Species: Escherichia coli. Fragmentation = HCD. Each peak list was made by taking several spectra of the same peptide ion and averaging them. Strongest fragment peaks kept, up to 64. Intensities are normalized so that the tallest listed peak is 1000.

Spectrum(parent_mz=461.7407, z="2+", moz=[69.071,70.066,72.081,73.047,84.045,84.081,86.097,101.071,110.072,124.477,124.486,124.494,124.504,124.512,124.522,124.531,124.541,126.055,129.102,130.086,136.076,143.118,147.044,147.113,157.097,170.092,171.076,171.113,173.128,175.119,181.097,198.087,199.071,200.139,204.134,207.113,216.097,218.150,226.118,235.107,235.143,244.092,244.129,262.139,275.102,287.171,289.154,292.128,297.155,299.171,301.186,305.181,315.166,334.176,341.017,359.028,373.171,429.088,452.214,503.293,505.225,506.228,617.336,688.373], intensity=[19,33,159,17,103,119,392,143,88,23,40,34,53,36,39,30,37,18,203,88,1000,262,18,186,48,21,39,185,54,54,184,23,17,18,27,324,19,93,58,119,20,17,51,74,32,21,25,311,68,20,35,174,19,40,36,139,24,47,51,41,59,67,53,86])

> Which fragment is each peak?
84.045 → imm(Q-NH3)
86.097 → imm(L/I)
101.071 → imm(Q)
136.076 → imm(Y)
175.119 → y1
207.113 → a2
235.107 → b2
297.155 → NSL-H2O internal
315.166 → NSL internal
503.293 → y4
617.336 → y5
688.373 → y6

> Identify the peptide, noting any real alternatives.
AYANSLQR, confident

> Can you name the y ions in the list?
y1, y4, y5 and y6.

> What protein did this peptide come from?
Glucose-1-phosphatase (agp, P19926), residues 109 to 116.

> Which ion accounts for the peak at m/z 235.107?
m/z 235.107 = b2; the first 2 residues (AY), charge 1+.

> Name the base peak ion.
That peak, m/z 136.076, is imm(Y): the immonium ion of tyrosine.